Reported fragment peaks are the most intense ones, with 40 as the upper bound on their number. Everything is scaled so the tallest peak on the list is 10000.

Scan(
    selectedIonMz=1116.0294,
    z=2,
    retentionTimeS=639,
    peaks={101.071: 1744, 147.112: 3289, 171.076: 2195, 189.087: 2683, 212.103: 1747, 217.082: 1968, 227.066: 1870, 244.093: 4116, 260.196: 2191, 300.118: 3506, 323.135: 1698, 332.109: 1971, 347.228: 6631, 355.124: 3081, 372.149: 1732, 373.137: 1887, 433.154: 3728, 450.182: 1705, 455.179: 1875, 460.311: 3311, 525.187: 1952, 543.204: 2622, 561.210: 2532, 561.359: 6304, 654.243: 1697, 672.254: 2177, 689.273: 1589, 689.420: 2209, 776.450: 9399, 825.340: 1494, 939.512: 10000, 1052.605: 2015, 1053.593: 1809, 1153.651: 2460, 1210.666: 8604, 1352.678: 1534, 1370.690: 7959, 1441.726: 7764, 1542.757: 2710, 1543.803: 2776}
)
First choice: TSEDQQTAC(cam)GTIYSQTLSIK
Conf.: confident
Lower-ranked matches: none close
Modifications: carbamidomethylation on C9
Chemical formula: C92H151N25O37S
Calculated monoisotopic mass: 2230.0423 Da
Explained intensity: 84%
Bond coverage: 17 of 19
Observed mass: 2230.044 Da
Order not shown by the fragments: T1-S2, E3-D4
Identified fragments: 101.07 is imm. Q | 147.11 is y1 | 171.08 is b2-18 | 189.09 is b2 | 217.08 is SE internal | 244.09 is DQ internal | 260.20 is y2 | 300.12 is b3-18 | 332.11 is SED internal | 347.23 is y3 | 355.12 is EDQ-18 internal | 372.15 is DQQ internal | 373.14 is EDQ internal | 433.15 is b4 | 460.31 is y4 | 543.20 is b5-18 | 561.21 is b5 | 561.36 is y5 | 672.25 is b6-17 | 689.27 is b6 | 689.42 is y6 | 776.45 is y7 | 939.51 is y8 | 1052.61 is y9 | 1153.65 is y10 | 1210.67 is y11 | 1352.68 is y12-18 | 1370.69 is y12 | 1441.73 is y13

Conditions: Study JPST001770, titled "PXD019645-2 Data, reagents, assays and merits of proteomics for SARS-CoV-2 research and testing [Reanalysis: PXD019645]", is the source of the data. Proteolysis was carried out with trypsin. The mass spectrometer used for acquisition was Orbitrap Fusion Lumos.